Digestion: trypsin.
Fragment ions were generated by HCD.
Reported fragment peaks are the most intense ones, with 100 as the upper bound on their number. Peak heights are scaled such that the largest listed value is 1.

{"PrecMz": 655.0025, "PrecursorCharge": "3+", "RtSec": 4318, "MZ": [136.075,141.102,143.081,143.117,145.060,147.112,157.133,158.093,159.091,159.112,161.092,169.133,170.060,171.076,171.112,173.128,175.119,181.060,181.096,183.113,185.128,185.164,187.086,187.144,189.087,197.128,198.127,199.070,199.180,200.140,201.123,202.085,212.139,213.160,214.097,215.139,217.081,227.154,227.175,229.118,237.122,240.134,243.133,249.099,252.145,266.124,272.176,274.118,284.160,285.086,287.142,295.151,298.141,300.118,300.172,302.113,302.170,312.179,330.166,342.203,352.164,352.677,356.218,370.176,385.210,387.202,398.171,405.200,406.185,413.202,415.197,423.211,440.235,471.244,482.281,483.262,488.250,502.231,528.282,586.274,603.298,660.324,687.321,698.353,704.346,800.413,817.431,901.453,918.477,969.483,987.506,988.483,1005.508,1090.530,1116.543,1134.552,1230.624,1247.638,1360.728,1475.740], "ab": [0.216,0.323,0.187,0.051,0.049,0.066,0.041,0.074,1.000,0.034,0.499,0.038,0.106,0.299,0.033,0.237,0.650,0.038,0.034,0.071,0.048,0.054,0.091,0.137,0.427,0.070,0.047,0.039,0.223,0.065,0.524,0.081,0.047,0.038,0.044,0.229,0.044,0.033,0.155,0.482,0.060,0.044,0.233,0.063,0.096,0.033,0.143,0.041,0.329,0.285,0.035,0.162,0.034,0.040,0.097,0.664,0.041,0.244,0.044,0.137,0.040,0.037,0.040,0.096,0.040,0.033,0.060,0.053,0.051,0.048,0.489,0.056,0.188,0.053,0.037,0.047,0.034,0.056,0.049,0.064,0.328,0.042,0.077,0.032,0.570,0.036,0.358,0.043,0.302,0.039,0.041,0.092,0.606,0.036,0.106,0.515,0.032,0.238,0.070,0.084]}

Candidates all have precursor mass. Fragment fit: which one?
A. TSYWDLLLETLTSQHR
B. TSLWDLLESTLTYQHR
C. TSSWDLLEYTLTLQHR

B
Counting the matched b and y ions gives 4 for A, 16 for B and 4 for C.

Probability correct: 99%
Identified fragments: 136.075 imm(Y), 158.093 y1-NH3, 159.091 imm(W), 161.092 a2, 171.076 b2-H2O, 173.128 int SL-CO, 175.119 y1, 183.113 int SL-H2O, 187.144 int TL-CO, 189.087 b2, 197.128 int TL-H2O, 199.070 int ES-H2O, 199.180 int LL-CO, 201.123 int SL, 215.139 int TL, 217.081 int ES, 227.175 int LL, 229.118 int DL, 243.133 int LE, 266.124 int QH, 272.176 int LW-CO, 274.118 int WD-CO, 284.160 b3-H2O, 295.151 y2-NH3, 300.172 int LW, 302.113 int WD, 302.170 b3, 312.179 y2, 330.166 int LES, 342.203 int DLL, 352.677 y5++, 356.218 int LLE, 387.202 int SLW, 415.197 int LWD, 423.211 y3-NH3, 440.235 y3, 471.244 int DLLE, 488.250 b4, 502.231 int SLWD, 528.282 int LWDL, 586.274 y4-NH3, 603.298 y4, 687.321 y5-NH3, 698.353 b6-H2O, 704.346 y5, 817.431 y6, 901.453 y7-NH3, 918.477 y7, 987.506 y8-H2O, 988.483 y8-NH3, 1005.508 y8, 1116.543 y9-H2O, 1134.552 y9, 1247.638 y10, 1360.728 y11, 1475.740 y12